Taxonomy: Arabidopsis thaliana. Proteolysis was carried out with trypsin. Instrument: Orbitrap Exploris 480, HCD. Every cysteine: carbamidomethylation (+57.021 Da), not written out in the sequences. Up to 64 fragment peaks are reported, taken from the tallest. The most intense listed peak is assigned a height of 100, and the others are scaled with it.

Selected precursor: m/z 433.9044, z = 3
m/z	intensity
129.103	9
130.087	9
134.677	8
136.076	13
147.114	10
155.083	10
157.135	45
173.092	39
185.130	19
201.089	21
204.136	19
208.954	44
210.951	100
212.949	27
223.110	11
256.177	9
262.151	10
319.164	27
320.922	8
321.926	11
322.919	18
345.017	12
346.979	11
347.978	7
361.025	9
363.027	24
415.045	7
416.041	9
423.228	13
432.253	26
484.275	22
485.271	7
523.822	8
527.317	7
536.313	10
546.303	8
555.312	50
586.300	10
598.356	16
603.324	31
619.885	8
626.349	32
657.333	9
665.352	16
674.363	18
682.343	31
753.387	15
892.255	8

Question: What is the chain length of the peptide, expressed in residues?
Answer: Residue count: 13.

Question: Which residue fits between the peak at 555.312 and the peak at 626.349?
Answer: With a residue mass of 71.037, alanine (A) matches the gap of 71.037.

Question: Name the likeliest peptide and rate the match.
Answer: RVPMAAAGNGLSR
Estimated probability: 99%

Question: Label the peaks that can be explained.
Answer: y2 = 262.151, y4 = 432.253, y5 = 546.303, y6 = 603.324, y7 = 674.363, b2 = 256.177, b4 = 484.275, b5 = 555.312, b6 = 626.349, y6-NH3 = 586.300, y7-NH3 = 657.333, a5 = 527.317, a6 = 598.356

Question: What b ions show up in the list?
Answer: b2, b4, b5 and b6.

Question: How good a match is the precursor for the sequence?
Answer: With a calculated m/z of 433.9032, the error comes to +2.8 ppm.

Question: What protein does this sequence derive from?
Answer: Protein TIME FOR COFFEE (TIC, Q94KE2), residues 9 to 21; the same sequence is also encoded elsewhere (other genes: 3).